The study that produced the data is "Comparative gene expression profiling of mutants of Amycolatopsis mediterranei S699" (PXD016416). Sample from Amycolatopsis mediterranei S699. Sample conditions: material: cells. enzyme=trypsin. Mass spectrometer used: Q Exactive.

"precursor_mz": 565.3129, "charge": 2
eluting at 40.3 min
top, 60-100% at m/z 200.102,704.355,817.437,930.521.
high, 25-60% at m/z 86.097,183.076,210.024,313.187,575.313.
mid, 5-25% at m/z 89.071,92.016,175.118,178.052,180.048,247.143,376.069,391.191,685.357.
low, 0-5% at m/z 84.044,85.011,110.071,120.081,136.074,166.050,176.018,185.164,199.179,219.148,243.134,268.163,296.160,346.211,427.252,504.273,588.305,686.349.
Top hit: AQLIEALSER (almost certain)
Modified residues: none | Molecular formula: C48H84N14O17 | Calculated monoisotopic mass: 1128.6139 Da | Share of listed intensity explained: 75% | Backbone bonds with an ion: 7 of 9 | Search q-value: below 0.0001 | Measured neutral mass: 1128.611 Da | Stretches of unproven order: A1-Q2, S8-E9
Peak identities: 175.118 (y1), 391.191 (y3), 504.273 (y4), 575.313 (y5), 704.355 (y6), 817.437 (y7), 930.521 (y8), 200.102 (b2), 313.187 (b3), 686.349 (y6-18), 183.076 (b2-17), 296.160 (b3-17), 243.134 (internal-IE), 427.252 (internal-LIEA), 84.044 (immonium E-18), 86.097 (immonium L/I)